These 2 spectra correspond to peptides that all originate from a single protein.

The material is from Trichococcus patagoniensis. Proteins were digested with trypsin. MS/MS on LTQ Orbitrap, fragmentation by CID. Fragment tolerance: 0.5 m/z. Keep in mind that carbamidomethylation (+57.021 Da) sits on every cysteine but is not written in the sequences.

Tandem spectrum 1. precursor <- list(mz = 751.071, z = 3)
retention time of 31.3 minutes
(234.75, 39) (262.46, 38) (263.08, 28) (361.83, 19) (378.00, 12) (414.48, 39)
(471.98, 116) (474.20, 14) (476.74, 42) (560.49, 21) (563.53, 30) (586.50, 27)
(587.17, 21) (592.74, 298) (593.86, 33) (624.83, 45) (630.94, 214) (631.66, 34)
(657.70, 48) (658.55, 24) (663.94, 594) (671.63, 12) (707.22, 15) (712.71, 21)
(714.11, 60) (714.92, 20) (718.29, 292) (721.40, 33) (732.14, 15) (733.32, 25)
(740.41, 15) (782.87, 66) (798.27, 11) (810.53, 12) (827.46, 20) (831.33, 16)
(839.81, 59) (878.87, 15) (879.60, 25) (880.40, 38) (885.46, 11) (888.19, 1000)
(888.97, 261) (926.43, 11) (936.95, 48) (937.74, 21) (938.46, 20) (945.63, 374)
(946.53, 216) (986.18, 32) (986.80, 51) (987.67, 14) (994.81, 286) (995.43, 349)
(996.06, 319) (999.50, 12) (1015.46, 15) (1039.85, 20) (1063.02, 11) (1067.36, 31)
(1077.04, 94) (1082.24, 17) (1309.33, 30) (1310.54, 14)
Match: VYVDPNHIELEDRVVAINR
Conf.: almost certain, 99%
Peak assignments:
827.46 y7
414.48 y7(2+)
471.98 y8(2+)
714.11 y12(2+)
888.19 y15(2+)
945.63 y16(2+)
630.94 y16(3+)
995.43 y17(2+)
663.94 y17(3+)
1077.04 y18(2+)
718.29 y18(3+)
263.08 b2
938.46 b8
986.18 y17-H2O(2+)
592.74 y10(2+) or y15(3+)

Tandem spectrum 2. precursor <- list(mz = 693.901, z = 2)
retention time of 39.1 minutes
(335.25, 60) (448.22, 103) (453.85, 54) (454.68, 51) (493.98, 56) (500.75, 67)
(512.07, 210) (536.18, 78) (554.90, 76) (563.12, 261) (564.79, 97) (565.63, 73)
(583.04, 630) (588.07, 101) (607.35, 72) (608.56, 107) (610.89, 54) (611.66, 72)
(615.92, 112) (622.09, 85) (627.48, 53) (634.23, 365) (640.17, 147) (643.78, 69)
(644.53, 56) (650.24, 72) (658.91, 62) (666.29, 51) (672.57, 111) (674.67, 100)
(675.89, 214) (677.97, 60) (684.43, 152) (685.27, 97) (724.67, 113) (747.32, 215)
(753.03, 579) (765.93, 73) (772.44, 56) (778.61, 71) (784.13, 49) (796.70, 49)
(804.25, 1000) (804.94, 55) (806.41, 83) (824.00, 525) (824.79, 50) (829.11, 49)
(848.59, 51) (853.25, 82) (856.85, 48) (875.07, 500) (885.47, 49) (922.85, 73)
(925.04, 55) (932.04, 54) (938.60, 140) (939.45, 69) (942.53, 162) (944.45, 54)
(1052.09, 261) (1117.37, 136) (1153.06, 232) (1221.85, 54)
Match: AVVELAGIADITSK
Conf.: almost certain, 99%
Peak assignments:
448.22 y4
563.12 y5
634.23 y6
747.32 y7
804.25 y8
875.07 y9
1117.37 y11
608.56 y12(2+)
512.07 b5
583.04 b6
640.17 b7
753.03 b8
824.00 b9
493.98 b5-H2O
622.09 b7-H2O
806.41 b9-H2O

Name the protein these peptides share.
Small ribosomal subunit protein uS5 (rpsE, A0A2T5IP79).

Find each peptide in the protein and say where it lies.
VYVDPNHIELEDRVVAINR (2-20), AVVELAGIADITSK (113-126).

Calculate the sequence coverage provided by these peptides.
The coverage comes to 33 of 166 residues, or 20%.